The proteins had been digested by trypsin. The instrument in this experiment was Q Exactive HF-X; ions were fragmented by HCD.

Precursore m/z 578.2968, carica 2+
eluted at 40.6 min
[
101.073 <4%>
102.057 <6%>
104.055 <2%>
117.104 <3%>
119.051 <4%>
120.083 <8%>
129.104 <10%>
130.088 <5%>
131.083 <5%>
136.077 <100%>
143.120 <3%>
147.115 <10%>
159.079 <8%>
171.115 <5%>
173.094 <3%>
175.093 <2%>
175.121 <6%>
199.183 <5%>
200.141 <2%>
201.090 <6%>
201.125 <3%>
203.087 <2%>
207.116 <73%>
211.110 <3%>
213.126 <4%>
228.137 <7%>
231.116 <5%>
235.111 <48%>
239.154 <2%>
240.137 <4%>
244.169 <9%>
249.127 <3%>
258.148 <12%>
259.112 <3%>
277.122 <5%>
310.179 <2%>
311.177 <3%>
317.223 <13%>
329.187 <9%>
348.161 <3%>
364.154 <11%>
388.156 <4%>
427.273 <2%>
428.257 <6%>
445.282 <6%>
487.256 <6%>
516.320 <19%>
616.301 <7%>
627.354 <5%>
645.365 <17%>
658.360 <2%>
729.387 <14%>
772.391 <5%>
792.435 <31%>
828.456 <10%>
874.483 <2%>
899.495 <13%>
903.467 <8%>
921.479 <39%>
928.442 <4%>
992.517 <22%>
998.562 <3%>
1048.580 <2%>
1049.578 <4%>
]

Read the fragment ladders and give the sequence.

Neutral precursor mass: 1154.579 Da, from m/z 578.2968 at charge 2+.

y series, C-terminal residue first, counted from water plus a proton (19.018):
y1 147.115: +128.097 = K
y3 317.223: +170.108 = a gap consistent with A + V, or G + L/I
y4 445.282: +128.059 = Q
y5 516.320: +71.038 = A
y6 645.365: +129.045 = E
y7 792.435: +147.070 = F
y8 921.479: +129.044 = E
y9 992.517: +71.038 = A
End of the y ladder to MH+: 163.07 = Y

b ladder from the N-terminus, baseline proton = 1.007:
b2 235.111: +234.104 = a gap consistent with A + Y, or F + S, or H + P
b3 364.154: +129.043 = E

These singly charged ions give only part of the sequence: YAEFEAQ[170.108]K.

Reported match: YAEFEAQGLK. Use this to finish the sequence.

170.108 = GL (calculated 170.106)
Calculated mass 1154.561 Da; observed 1154.579 Da.

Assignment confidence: 99%
Labelled peaks: 101.073 immonium Q; 102.057 immonium E; 120.083 immonium F; 129.104 y1-H2O; 130.088 y1-NH3; 136.077 immonium Y; 143.120 internal GL-CO; 147.115 y1; 171.115 internal GL; 173.094 internal AE-CO; 201.090 internal AE; 207.116 a2; 235.111 b2; 249.127 internal EF-CO; 259.112 internal EF-H2O; 277.122 internal EF; 317.223 y3; 348.161 internal AEF; 364.154 b3; 427.273 y4-H2O; 428.257 y4-NH3; 445.282 y4; 516.320 y5; 627.354 y6-H2O; 645.365 y6; 792.435 y7; 903.467 y8-H2O; 921.479 y8; 992.517 y9